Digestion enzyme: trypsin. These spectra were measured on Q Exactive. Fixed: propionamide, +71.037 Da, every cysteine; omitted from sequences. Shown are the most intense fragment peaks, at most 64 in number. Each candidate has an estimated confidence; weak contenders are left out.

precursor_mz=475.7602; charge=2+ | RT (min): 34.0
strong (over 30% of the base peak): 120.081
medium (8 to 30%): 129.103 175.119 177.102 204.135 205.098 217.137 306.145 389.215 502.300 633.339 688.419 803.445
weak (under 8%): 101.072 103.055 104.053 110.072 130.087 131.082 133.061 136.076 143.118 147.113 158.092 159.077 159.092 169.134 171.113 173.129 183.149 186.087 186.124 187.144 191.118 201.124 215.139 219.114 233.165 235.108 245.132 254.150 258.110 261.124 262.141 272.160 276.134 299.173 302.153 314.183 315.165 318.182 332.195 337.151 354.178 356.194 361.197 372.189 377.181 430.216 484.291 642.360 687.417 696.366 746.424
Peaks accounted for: [(147.113, "y1 +K"), (204.135, "y2 +G"), (332.195, "y3 +Q"), (389.215, "y4 +G"), (502.300, "y5 +L"), (633.339, "y6 +M"), (746.424, "y7 +I"), (803.445, "y8 +G"), (205.098, "b2 +FG"), (318.182, "b3 +I"), (129.103, "y1-H2O"), (130.087, "y1-NH3"), (186.124, "y2-H2O"), (314.183, "y3-H2O"), (315.165, "y3-NH3"), (372.189, "y4-NH3"), (177.102, "a2"), (143.118, "internal-GI-CO"), (158.092, "internal-GQ-CO"), (171.113, "internal-GI"), (186.087, "internal-GQ"), (217.137, "internal-IM-CO"), (245.132, "internal-IM"), (299.173, "internal-LGQ"), (302.153, "internal-GIM"), (356.194, "internal-LGQG"), (101.072, "imm. Q"), (104.053, "imm. M"), (120.081, "imm. F")]
Match: FGIMLGQGK
Estimated confidence: 0.99
PTMs: none | Molecular formula: C43H71N11O11S | Backbone bonds with an ion: 8 of 8 | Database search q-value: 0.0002 | Observed mass: 949.506 Da | Order not shown by the fragments: none